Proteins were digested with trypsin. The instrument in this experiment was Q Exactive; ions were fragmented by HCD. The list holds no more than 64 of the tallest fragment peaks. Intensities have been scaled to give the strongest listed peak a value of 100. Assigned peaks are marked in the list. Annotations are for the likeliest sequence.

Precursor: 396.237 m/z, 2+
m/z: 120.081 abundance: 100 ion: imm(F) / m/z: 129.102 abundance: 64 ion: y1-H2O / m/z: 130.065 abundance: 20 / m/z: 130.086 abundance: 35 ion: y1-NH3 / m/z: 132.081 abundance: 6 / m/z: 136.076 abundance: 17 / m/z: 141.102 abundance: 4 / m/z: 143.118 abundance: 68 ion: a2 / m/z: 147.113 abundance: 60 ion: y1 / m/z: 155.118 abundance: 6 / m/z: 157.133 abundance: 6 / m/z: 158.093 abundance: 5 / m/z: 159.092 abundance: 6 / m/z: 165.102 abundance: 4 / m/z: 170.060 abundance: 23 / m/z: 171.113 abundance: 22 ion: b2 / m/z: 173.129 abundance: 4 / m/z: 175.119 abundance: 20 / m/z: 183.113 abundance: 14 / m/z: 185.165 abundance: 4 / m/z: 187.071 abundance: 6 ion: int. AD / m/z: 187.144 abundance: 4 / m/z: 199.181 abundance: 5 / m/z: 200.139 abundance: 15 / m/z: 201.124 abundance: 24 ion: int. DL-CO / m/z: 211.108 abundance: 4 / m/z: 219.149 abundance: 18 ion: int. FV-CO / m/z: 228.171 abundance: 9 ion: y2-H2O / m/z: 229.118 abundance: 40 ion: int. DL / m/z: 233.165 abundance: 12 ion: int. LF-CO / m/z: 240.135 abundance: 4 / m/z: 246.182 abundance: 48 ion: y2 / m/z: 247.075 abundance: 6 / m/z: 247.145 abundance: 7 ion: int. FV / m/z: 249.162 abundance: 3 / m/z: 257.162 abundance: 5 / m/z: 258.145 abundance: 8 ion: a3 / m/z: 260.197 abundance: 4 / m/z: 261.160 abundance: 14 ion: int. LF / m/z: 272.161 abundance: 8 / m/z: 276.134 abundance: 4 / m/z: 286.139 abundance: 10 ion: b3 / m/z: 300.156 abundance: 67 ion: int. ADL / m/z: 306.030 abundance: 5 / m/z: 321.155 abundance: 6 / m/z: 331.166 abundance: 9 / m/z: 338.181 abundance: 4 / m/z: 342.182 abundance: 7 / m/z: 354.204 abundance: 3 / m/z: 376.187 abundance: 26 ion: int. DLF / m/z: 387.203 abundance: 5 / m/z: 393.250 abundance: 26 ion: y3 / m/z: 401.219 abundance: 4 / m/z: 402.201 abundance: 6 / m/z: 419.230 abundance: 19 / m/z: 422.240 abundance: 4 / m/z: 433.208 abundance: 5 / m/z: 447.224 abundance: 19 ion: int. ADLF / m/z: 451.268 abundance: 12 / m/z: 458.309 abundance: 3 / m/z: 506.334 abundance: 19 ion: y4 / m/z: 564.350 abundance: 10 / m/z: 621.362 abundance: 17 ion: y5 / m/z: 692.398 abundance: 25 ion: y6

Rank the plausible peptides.
VADLFVK [confident, 99%]